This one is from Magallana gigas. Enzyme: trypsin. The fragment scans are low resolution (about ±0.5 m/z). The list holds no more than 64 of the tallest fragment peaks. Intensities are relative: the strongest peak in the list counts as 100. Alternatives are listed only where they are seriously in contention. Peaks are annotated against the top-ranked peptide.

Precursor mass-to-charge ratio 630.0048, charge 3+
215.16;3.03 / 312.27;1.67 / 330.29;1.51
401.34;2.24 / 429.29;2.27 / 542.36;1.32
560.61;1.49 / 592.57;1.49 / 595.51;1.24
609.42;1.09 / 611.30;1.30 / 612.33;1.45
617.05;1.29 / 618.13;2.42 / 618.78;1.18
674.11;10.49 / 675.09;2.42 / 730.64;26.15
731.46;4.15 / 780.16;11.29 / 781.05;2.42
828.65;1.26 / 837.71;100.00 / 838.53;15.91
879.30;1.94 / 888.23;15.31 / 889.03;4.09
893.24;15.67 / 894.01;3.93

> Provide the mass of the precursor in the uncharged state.
With 1.00728 as the proton mass, (m/z − 1.00728) × 3 = 1886.993 Da.

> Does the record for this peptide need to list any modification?
No, there is none to report.

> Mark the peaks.
y11++ at 674.11 | y12++ at 730.64 | y14++ at 837.71 | y15++ at 888.23 | b2 at 215.16 | b4 at 429.29 | b5 at 542.36 | a4 at 401.34 | y13++ or b14-H2O++ at 780.16

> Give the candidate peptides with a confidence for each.
LTDVINLYLELMSAHR
Confidence in the match: 99%
Alternative assignments: nothing close

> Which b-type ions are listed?
b2, b4 and b5.

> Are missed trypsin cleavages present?
None present.

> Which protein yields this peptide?
Oligomycin sensitivity conferral protein (CGI_10018683, K1RG04), residues 894 to 909; number of other genes with the same peptide: 4.